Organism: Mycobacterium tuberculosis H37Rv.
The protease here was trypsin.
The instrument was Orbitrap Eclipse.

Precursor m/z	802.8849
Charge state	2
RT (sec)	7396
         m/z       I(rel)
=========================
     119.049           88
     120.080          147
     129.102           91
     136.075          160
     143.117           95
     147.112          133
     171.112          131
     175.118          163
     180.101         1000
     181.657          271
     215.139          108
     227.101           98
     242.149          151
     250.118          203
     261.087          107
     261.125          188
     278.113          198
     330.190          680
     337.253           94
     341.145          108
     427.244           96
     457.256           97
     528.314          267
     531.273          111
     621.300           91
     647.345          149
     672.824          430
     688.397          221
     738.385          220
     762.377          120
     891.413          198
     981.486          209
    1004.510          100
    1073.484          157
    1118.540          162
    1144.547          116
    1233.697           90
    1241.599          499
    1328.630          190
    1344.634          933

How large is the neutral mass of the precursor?
1603.755 Da; that is (m/z − 1.00728) times 2.

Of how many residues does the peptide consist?
14 residues.

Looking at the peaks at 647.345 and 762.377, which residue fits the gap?
The two peaks differ by 115.032; this matches aspartate (D), residue mass 115.027.

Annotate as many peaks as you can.
147.112 y1 +K, 647.345 y6, 762.377 y7 +D, 891.413 y8 +E, 1004.510 y9 +L, 1118.540 y10 +N, 1344.634 y12 +PE, 672.824 y12++, 261.125 b2 +IM(ox), 129.102 y1-H2O, 330.190 a3, 341.145 internal-PEN

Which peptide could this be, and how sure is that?
IM(ox)PENLEDAGVSWK, probability 99%

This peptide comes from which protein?
Phospholipase C A (plcA, P9WIB5), residues 229 to 242 (other genes whose proteins hold it: 1).

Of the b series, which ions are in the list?
b2.

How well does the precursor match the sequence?
Error in ppm: 0.0 (calculated m/z 802.8849).